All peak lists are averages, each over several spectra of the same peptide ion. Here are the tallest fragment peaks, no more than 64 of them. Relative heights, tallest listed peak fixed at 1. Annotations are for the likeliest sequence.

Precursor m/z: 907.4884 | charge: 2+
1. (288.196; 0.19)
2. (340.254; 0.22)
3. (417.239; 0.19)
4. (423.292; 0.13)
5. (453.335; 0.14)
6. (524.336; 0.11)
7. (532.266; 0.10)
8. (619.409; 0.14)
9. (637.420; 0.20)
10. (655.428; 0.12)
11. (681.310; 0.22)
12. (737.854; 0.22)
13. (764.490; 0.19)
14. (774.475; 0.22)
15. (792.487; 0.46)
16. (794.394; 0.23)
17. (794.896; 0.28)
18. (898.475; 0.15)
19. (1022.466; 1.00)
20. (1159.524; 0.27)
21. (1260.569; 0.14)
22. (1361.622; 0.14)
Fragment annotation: 288.196 = y2 | 417.239 = y3 | 532.266 = y4 | 1022.466 = y8 | 1159.524 = y9 | 1260.569 = y10 | 1361.622 = y11 | 681.310 = y11²⁺ | 737.854 = y12²⁺ | 794.394 = y13²⁺ | 340.254 = b3 | 453.335 = b4 | 655.428 = b6 | 792.487 = b7 | 637.420 = b6-H2O | 774.475 = b7-H2O | 764.490 = a7 | 898.475 = prec-H2O²⁺ | 794.896 = y13²⁺ 13C
Peptide call: LLIITTHPYTEDEIR [99%]
Chemical formula: C82H132N20O26
Monoisotopic mass: 1812.9622 Da
Matched intensity: 92%
Bond coverage: 9 of 14
Order taken from the database: P8-E11, I14-R15

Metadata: The sample analysed here came from Zea mays. These are CID spectra.